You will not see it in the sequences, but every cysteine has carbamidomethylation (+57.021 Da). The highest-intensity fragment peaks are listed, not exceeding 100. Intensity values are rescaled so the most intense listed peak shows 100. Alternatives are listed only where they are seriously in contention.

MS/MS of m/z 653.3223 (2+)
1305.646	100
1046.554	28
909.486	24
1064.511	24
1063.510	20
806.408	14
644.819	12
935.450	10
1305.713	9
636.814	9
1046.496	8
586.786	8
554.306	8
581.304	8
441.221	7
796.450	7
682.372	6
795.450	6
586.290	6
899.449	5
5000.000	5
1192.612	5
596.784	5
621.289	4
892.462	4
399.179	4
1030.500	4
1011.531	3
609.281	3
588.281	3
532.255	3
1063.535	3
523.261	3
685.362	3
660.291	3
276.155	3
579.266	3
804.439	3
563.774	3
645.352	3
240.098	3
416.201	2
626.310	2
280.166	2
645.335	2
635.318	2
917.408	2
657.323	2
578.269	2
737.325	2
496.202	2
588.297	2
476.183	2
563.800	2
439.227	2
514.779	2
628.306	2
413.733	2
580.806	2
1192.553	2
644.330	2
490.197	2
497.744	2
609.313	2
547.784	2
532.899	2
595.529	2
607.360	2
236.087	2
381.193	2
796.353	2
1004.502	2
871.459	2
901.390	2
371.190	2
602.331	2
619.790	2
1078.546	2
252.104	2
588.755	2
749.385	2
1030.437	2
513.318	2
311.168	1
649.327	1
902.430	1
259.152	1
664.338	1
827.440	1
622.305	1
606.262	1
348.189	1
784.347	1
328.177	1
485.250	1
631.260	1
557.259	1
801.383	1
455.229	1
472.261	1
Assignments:
y2+ +EK	276.155
y5+ +DVM	621.289
y6+ +K	749.385
y7+ +G	806.408
y8+ +E	935.450
y9+ +Q	1063.510
y9++	532.255
y10+ +E	1192.553
y10++	596.784
b3+ +LEQ	371.190
b5+ +EG	557.259
b6+ +K	685.362
b8+ +DV	899.449
b9+ +M	1030.500
y9-NH3+	1046.496
y9-H2O++	523.261
b8-H2O++	441.221
parent-NH3++	644.819
y9+ isotope	1064.511
Match: LEQEGKDVMEK
Estimated probability: 0.99
Chemical formula: C54H92N14O21S
Monoisotopic mass: 1304.6282 Da
Intensity explained: 27%
Precursor neutral mass: 1304.630 Da
Residues whose order the peaks leave open: D7-V8, E10-K11

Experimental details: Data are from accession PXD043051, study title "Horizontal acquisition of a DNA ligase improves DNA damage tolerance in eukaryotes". Sample species: Adineta vaga. Experimental condition: material: whole animal soluble protein extract. The sample was digested using trypsin. Source instrument: timsTOF Pro.